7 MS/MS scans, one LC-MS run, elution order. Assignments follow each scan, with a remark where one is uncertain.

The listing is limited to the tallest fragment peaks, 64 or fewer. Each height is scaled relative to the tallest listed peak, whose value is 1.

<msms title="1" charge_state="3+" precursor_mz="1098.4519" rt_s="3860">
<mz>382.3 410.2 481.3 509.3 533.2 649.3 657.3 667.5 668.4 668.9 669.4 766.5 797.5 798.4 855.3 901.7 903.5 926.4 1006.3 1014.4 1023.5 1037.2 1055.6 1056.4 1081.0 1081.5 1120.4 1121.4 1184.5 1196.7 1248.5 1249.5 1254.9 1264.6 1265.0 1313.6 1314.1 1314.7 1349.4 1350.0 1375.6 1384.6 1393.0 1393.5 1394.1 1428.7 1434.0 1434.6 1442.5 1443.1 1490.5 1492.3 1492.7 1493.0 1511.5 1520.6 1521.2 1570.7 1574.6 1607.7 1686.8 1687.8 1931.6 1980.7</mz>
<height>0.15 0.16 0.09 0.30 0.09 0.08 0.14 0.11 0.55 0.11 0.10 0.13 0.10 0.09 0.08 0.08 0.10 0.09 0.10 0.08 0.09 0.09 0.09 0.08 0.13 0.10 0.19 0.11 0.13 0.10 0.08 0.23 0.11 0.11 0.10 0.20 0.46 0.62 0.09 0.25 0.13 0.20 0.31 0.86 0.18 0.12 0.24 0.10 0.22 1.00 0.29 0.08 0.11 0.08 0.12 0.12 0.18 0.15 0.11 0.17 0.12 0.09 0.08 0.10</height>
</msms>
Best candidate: GPVGVVSAVDDDDDEDEEDEEEEEPQKPAK plus a sodium ion in place of a proton (+21.982 Da), site not determined
Reliability: 0.90
Measured neutral mass: 3292.334 Da
Annotation:
382.3	a5
410.2	b5
481.3	a6
509.3	b6
649.3	b8-H2O
657.3	y11^2
667.5	b8
668.4	y6
766.5	b9
797.5	y7
901.7	y15^2
926.4	y8
1014.4	y17-H2O^2 or y27^3
1023.5	y17^2
1055.6	y9 or b20^2
1081.0	y18^2
1184.5	b22^2 or y10
1248.5	b13
1264.6	y21^2
1313.6	y11
1314.1	y22^2
1350.0	y23^2
1393.0	y24^2
1428.7	y12
1442.5	y25^2
1490.5	b27^2
1492.3	y26^2
1520.6	y27^2
1574.6	b29^2
1607.7	b16
1686.8	y14
1687.8	y14 iso1
1980.7	b19

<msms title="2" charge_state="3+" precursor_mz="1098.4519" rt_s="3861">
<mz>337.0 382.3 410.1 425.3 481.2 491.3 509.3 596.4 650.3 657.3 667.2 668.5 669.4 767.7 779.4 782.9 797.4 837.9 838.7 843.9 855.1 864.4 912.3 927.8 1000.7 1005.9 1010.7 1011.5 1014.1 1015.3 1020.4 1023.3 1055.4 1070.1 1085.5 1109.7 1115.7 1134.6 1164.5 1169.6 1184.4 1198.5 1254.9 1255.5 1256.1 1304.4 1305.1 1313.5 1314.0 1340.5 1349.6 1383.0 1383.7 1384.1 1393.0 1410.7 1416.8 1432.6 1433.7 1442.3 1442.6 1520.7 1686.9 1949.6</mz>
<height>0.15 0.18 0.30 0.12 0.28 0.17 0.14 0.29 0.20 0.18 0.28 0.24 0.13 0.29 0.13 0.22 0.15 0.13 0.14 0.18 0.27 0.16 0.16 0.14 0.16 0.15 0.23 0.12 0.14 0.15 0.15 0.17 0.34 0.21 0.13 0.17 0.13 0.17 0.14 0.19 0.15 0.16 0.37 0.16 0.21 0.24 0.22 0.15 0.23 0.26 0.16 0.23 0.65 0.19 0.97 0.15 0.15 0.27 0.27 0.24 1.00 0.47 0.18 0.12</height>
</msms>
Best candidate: GPVGVVSAVDDDDDEDEEDEEEEEPQKPAK with a sodium ion in place of a proton (+21.982 Da); the site is not settled
Reliability: 0.40
Close rivals: something unlisted (0.60)
Measured neutral mass: 3292.334 Da
Annotation:
410.1	b5
425.3	y4-H2O
491.3	b6-H2O
509.3	b6
596.4	b7
650.3	y6-H2O or b8-NH3
657.3	y11^2
667.2	b8
668.5	y6
669.4	y6 iso1
779.4	y7-H2O or y13^2
797.4	y7
1023.3	y17^2
1055.4	y9 or b20^2
1184.4	b22^2 or y10
1255.5	y21-H2O^2
1313.5	y11 or b24^2
1340.5	y23-H2O^2
1349.6	y23^2
1393.0	y24^2
1410.7	y12-H2O
1433.7	y25-H2O^2
1442.6	y25^2
1520.7	y27^2
1686.9	y14

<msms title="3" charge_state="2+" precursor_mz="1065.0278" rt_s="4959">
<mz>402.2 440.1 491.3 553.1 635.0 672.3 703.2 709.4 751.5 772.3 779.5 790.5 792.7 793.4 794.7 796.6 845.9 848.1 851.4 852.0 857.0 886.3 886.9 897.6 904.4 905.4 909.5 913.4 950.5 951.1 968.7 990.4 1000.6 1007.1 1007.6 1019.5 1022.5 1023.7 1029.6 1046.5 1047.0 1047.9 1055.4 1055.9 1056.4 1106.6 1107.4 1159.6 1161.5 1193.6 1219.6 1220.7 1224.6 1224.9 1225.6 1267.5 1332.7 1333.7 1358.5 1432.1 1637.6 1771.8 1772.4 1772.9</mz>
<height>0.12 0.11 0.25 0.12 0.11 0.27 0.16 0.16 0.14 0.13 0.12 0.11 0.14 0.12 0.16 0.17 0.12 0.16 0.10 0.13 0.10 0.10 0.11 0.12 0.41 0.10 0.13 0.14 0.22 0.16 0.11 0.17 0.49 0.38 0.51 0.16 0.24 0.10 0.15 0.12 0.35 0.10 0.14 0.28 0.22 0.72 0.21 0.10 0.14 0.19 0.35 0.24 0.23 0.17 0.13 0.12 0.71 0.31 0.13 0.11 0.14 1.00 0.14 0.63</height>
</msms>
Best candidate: DLKPENVLLSDNSPDAC[Carbamidomethyl]IK at M+1
Reliability: 0.99
Chemical formula: C90H150N24O33S
Matched intensity: 49%
Measured neutral mass: 2128.041 Da (M+1 peak)
Annotation:
402.2	y3-H2O
491.3	y4
703.2	y6
779.5	b7-NH3
790.5	y7
796.6	b7
886.3	y16^2 or y8-H2O
904.4	y8
905.4	y8 iso1
909.5	b8
950.5	y17^2
1007.1	y18^2
1019.5	y9
1022.5	b9
1023.7	b9 iso1
1055.4	p-H2O^2
1106.6	y10
1107.4	y10 iso1
1219.6	y11
1220.7	y11 iso1
1224.6	b11
1332.7	y12
1333.7	y12 iso1
1771.8	y16

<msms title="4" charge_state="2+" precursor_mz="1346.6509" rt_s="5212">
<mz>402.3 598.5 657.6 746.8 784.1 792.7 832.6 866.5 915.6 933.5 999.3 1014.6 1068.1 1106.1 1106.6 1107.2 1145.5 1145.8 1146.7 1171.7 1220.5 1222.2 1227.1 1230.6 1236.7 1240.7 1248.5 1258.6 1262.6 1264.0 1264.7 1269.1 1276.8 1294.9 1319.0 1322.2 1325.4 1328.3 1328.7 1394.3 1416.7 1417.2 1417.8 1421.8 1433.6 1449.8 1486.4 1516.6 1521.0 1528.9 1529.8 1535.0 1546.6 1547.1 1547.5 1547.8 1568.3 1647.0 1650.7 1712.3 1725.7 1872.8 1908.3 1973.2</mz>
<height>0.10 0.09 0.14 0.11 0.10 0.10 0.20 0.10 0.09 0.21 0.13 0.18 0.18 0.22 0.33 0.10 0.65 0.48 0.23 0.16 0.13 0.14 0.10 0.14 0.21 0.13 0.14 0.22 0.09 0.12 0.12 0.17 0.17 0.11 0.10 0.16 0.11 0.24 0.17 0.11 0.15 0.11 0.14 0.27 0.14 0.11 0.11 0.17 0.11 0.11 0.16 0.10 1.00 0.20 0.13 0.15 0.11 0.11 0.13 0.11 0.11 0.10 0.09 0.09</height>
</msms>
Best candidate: NALKQDNEEDIYLPDTIDVTEQK at M+1
Reliability: 0.90
Chemical formula: C115H183N29O45
Matched intensity: 34%
Measured neutral mass: 2691.287 Da (M+1 peak)
Annotation:
832.6	y7
915.6	y8-H2O
933.5	y8
1014.6	a9
1145.5	y10
1240.7	y11-H2O
1258.6	y11
1416.7	b12-NH3
1421.8	y12
1433.6	b12
1528.9	b13-H2O
1529.8	b13-NH3
1535.0	y13
1546.6	b13
1973.2	b17

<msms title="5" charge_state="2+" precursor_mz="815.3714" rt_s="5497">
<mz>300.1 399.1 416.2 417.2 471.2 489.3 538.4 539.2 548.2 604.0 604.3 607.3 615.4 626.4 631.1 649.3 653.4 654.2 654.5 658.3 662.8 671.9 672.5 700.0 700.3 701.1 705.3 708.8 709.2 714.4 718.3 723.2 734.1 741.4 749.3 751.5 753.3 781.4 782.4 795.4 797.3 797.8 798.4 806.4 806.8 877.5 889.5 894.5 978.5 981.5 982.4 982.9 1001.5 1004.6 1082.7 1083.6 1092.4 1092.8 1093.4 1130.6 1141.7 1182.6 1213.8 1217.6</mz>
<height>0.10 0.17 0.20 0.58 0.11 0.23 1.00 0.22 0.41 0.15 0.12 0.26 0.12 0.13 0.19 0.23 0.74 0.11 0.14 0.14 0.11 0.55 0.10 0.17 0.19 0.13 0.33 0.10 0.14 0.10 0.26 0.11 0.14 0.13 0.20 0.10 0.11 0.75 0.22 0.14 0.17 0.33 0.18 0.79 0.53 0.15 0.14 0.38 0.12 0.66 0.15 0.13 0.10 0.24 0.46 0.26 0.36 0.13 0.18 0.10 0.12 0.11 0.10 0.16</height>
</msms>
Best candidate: [Formyl]-SGDEMTSLKDYISR
Reliability: 0.85
Close rivals: something unlisted (0.15)
Chemical formula: C67H108N18O27S
Matched intensity: 57%
Measured neutral mass: 1628.728 Da
Annotation:
399.1	b4-H2O
417.2	b4
538.4	y4
539.2	y4 iso1
548.2	b5
607.3	y10^2
649.3	b6
653.4	y5
654.2	y5 iso1
671.9	y11^2
718.3	b7-H2O
781.4	y6
782.4	y6 iso1
806.4	p-H2O^2
877.5	y7-NH3
894.5	y7
981.5	y8
982.4	y8 iso1
1082.7	y9
1083.6	y9 iso1
1092.4	b10
1213.8	y10

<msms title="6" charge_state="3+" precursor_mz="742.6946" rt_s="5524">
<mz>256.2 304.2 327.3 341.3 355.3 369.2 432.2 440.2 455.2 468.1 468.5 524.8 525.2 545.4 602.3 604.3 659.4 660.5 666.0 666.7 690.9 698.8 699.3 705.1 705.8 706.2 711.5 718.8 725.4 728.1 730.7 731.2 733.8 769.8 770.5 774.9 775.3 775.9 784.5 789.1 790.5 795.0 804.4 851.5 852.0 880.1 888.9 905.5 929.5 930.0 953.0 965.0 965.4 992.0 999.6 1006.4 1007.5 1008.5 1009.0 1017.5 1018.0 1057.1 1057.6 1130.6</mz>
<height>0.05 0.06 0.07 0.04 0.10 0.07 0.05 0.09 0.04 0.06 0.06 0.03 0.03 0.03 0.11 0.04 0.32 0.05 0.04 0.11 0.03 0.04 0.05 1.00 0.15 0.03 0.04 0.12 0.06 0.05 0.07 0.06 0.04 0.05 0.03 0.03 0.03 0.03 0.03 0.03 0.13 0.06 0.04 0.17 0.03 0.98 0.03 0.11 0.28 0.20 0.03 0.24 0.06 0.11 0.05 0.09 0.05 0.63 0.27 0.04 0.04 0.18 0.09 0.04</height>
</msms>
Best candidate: unassigned
Measured neutral mass: 2225.062 Da

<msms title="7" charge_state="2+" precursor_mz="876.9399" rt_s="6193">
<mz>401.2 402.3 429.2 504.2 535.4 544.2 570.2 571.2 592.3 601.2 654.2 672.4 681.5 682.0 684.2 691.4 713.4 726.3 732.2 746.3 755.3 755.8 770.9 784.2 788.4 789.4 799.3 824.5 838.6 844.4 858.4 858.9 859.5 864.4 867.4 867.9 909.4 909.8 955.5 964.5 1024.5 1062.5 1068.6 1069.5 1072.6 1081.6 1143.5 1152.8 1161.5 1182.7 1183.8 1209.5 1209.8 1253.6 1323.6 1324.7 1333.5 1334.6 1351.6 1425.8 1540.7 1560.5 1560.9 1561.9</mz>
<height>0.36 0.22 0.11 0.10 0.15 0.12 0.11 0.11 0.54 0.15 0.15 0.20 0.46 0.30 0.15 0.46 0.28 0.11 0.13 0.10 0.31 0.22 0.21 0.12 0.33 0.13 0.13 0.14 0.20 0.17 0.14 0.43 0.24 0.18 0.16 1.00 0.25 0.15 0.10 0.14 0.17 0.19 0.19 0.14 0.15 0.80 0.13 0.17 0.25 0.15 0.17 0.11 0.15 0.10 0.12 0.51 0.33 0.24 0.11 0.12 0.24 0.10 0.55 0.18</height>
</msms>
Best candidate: LVDTN[Deamidated]GAGDAFVGGFLAK
Reliability: 0.99
Chemical formula: C79H121N19O26
Matched intensity: 49%
Measured neutral mass: 1751.865 Da
Annotation:
401.2	a4
429.2	b4
535.4	y5
544.2	b5
592.3	y6
601.2	b6
654.2	b7-H2O
672.4	b7
691.4	y7
713.4	y15^2
770.9	y16^2
838.6	y8
844.4	b9
867.9	p-H2O^2
909.4	y9
1024.5	y10
1062.5	b11
1081.6	y11
1143.5	b12-H2O
1152.8	y12
1161.5	b12
1209.8	y13
1324.7	y14
1425.8	y15
1540.7	y16

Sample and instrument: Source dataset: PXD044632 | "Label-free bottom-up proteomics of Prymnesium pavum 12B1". The material is from Prymnesium parvum. Sample details: strain: 12B1; material: lyophilized cell pellet; extract: tryptic peptides (urea/SDS lysate). Cleaved with trypsin. Instrument: Orbitrap Fusion (fragmentation by CID). Low-resolution MS/MS; allow 0.5 m/z on fragment masses.